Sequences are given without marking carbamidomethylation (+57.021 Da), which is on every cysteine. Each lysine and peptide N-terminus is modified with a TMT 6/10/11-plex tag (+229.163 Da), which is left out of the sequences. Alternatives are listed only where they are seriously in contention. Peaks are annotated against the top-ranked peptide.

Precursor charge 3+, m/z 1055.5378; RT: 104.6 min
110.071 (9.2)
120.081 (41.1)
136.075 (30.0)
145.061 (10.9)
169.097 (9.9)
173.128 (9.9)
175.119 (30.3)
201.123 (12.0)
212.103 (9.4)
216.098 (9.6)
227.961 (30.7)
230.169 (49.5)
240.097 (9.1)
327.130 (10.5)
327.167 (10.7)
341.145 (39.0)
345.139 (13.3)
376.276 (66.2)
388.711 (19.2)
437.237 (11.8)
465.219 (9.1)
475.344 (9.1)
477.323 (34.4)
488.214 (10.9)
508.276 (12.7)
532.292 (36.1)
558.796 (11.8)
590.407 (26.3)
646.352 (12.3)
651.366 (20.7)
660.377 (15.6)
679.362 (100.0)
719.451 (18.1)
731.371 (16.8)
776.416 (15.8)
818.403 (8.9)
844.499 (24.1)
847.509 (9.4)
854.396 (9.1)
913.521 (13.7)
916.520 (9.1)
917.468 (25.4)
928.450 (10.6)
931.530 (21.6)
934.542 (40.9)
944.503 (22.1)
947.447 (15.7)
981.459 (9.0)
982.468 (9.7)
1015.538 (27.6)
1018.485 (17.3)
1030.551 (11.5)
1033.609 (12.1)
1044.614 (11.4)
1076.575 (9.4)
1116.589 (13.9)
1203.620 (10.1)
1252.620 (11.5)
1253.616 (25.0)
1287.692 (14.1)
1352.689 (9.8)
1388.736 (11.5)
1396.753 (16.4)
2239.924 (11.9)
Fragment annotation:
m/z 175.119: y1 +R
m/z 646.352: y5
m/z 917.468: y8 +GVD
m/z 1030.551: y9 +L
m/z 1287.692: y12 +SGL
m/z 1388.736: y13 +T
m/z 731.371: b5
m/z 818.403: b6 +S
m/z 947.447: b7 +E
m/z 1018.485: b8 +A
m/z 230.169: cleaved tag
Putative peptide: GGCQVSEASEQSLTITSGLLGVDQTELR, probability 0.90
Molecular formula: C128[13C]4H223N36[15N]O50S | Precursor error: +1.5 ppm | Cleavages seen: 10 of 27 | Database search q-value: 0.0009 | Source protein: Myosin heavy chain 95F (jar, Q01989) | Protein positions: 360-387 | Protein's organism: Drosophila melanogaster | Precursor neutral mass: 3163.592 Da

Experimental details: Species sampled: Drosophila melanogaster. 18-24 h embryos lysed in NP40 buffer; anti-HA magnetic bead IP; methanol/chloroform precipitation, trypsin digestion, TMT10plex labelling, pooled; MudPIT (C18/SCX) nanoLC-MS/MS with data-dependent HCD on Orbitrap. The sample: material: embryos; time: 18-24 h after egg laying; extract: anti-HA immunoprecipitation; mixed conditions: BRWD3-HA IP and Oregon-R control IP, 3 replicates each. Enzymatic digestion was performed using trypsin. Acquired on Orbitrap Fusion with HCD.